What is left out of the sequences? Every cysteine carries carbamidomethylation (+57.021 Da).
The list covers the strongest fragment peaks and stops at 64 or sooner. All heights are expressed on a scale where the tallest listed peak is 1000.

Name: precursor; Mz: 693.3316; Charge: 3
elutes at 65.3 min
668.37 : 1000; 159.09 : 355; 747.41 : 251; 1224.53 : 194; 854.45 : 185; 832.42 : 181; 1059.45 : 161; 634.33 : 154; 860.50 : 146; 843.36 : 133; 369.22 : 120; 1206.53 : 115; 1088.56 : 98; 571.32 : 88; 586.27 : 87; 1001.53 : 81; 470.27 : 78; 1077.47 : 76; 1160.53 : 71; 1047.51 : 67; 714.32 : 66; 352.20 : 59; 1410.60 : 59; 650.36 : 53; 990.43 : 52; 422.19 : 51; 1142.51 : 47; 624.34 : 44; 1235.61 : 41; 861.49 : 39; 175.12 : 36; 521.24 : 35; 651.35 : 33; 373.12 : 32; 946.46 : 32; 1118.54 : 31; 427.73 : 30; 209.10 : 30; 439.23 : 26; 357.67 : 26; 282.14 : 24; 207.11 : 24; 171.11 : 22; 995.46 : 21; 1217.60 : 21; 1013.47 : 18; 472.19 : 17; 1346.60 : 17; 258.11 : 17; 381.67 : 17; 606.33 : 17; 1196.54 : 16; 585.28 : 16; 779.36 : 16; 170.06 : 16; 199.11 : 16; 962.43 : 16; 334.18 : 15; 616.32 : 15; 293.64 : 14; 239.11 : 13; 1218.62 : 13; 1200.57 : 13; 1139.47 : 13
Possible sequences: {"HTSLM[Oxidation]QEFSFWPTTPPR": "near certain, 99%"}
Modifications: oxidation on M5; Chemical formula: C95H136N24O27S; Monoisotopic mass: 2076.9727 Da; Precursor error: +0.1 ppm; Cleavages seen: 13 of 16; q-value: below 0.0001; Source protein: NIPSNAP domain-containing protein (SMACR_09107, A0A8S8ZKG7); Residues: 212-228; Species: Sordaria macrospora
Ion assignments: 175.12 (y1) | 369.22 (y3) | 470.27 (y4) | 571.32 (y5) | 668.37 (y6) | 854.45 (y7) | 427.73 (y7++) | 1001.53 (y8) | 1088.56 (y9) | 1235.61 (y10) | 239.11 (b2) | 439.23 (b4) | 586.27 (b5) | 293.64 (b5++) | 714.32 (b6) | 357.67 (b6++) | 843.36 (b7) | 422.19 (b7++) | 990.43 (b8) | 1077.47 (b9) | 1224.53 (b10) | 1410.60 (b11) | 352.20 (y3-NH3) | 650.36 (y6-H2O) | 651.35 (y6-NH3) | 1217.60 (y10-H2O) | 779.36 (b7-CH4SO) | 1013.47 (b9-CH4SO) | 1059.45 (b9-H2O) | 1160.53 (b10-CH4SO) | 1206.53 (b10-H2O) | 1196.54 (a10) | 171.11 (internal-PT-CO) | 199.11 (internal-PT) | 258.11 (internal-QE) | 159.09 (Imm-W)
Probable second peptide in the scan: HAPNTILIVATNPCDVLTK/3 at m/z 693.04, with 209.10 (b2) | 521.24 (b5) | 634.33 (b6) | 747.41 (b7) | 832.42 (y7) | 860.50 (b8) | 946.46 (y8) | 1047.51 (y9) | 1118.54 (y10)

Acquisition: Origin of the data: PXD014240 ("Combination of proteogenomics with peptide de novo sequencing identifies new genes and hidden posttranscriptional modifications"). The sample was sourced from Sordaria macrospora. Experimental condition: strain: R19027 (wild type); genotype: wild type; genome: PRJNA391581; material: mycelium; time: 7 days; medium: BMM liquid medium; method: trypsin digestion, pH 8. Proteolysis: trypsin.